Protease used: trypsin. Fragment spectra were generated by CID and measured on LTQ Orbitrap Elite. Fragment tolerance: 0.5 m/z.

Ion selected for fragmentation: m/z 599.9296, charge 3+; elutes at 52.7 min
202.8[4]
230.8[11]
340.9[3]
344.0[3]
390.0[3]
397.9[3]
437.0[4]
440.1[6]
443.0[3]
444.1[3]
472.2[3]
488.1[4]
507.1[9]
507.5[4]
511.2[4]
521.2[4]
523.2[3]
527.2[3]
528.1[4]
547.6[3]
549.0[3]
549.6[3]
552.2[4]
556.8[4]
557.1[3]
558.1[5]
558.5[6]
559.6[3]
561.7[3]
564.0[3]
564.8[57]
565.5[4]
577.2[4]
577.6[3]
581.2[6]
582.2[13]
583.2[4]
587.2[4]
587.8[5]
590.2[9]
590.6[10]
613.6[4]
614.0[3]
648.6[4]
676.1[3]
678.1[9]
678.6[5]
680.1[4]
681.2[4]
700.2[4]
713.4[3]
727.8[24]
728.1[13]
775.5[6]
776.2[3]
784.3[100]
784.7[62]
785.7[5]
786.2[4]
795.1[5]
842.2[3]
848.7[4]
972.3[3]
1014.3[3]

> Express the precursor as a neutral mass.
M = (m/z − 1.00728) × 3 = 1796.767 Da.

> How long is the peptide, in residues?
Length: 14 residues.

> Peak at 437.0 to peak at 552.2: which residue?
Gap of 115.2 observed, consistent with residue mass 115.0 for aspartate (D).

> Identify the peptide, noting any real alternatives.
* TELVEHMYDQDFDR	99%

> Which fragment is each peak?
437.0 (y3+), 552.2 (y4+), 680.1 (y5+), 795.1 (y6+), 613.6 (y9++), 678.1 (y10++), 727.8 (y11++), 784.3 (y12++), 848.7 (y13++), 230.8 (b2+), 344.0 (b3+), 443.0 (b4+)

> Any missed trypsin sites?
No site was missed.

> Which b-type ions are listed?
b2, b3 and b4.

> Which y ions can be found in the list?
y3, y4, y5, y6, y9, y10, y11, y12 and y13.